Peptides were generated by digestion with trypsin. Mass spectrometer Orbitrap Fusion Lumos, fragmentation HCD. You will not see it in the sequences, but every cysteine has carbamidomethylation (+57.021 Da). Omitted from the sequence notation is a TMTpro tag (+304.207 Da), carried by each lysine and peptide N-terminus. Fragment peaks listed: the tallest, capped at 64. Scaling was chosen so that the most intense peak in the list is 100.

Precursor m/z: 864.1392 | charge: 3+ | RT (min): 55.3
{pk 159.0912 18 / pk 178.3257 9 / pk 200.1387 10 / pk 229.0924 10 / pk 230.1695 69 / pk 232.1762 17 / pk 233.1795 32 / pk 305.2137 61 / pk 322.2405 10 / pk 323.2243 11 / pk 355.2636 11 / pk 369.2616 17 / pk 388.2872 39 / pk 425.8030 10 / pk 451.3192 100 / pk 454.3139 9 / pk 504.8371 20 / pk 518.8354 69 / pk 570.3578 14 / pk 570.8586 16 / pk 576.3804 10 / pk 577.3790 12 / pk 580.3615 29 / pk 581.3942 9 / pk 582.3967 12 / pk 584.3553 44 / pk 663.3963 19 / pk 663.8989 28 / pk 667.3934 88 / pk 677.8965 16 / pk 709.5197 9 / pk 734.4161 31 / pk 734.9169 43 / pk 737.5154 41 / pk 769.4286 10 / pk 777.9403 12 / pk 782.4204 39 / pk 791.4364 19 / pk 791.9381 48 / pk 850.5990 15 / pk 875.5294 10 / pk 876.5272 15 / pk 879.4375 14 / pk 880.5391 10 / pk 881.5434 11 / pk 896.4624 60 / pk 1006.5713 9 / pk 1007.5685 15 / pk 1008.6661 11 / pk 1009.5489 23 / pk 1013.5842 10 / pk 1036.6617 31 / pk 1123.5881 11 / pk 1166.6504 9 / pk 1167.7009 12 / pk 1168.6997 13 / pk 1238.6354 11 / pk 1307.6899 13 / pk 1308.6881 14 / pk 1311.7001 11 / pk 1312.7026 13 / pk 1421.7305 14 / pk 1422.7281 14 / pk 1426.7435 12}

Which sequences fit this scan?
1. KLGEMWNNLNDSEK (prob. 99%)

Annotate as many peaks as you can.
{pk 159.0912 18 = imm(W) / pk 178.3257 9 = ? / pk 200.1387 10 = ? / pk 229.0924 10 = int. NN / pk 230.1695 69 = ? / pk 232.1762 17 = ? / pk 233.1795 32 = ? / pk 305.2137 61 = tag ion / pk 322.2405 10 = ? / pk 323.2243 11 = ? / pk 355.2636 11 = ? / pk 369.2616 17 = b1++ / pk 388.2872 39 = ? / pk 425.8030 10 = b2++ / pk 451.3192 100 = y1 / pk 454.3139 9 = b3++ / pk 504.8371 20 = ? / pk 518.8354 69 = b4++ / pk 570.3578 14 = ? / pk 570.8586 16 = ? / pk 576.3804 10 = ? / pk 577.3790 12 = ? / pk 580.3615 29 = y2 / pk 581.3942 9 = ? / pk 582.3967 12 = ? / pk 584.3553 44 = b5++ / pk 663.3963 19 = ? / pk 663.8989 28 = ? / pk 667.3934 88 = y3 / pk 677.8965 16 = ? / pk 709.5197 9 = a1 / pk 734.4161 31 = b7++ / pk 734.9169 43 = b7++ isotope / pk 737.5154 41 = b1 / pk 769.4286 10 = ? / pk 777.9403 12 = ? / pk 782.4204 39 = y4 / pk 791.4364 19 = b8++ / pk 791.9381 48 = ? / pk 850.5990 15 = b2 / pk 875.5294 10 = ? / pk 876.5272 15 = ? / pk 879.4375 14 = y5-NH3 / pk 880.5391 10 = ? / pk 881.5434 11 = ? / pk 896.4624 60 = y5 / pk 1006.5713 9 = ? / pk 1007.5685 15 = ? / pk 1008.6661 11 = a4 / pk 1009.5489 23 = y6 / pk 1013.5842 10 = ? / pk 1036.6617 31 = b4 / pk 1123.5881 11 = y7 / pk 1166.6504 9 = ? / pk 1167.7009 12 = b5 / pk 1168.6997 13 = b5 isotope / pk 1238.6354 11 = ? / pk 1307.6899 13 = ? / pk 1308.6881 14 = ? / pk 1311.7001 11 = ? / pk 1312.7026 13 = ? / pk 1421.7305 14 = ? / pk 1422.7281 14 = ? / pk 1426.7435 12 = ?}

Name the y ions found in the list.
y1, y2, y3, y4, y5, y6 and y7.

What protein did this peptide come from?
High mobility group protein B3 (HMGB3, O15347), residues 126 to 139.

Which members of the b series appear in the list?
b1, b2, b3, b4, b5, b7 and b8.

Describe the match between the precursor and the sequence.
The calculated m/z comes out at 864.1420, for an error of -3.3 ppm.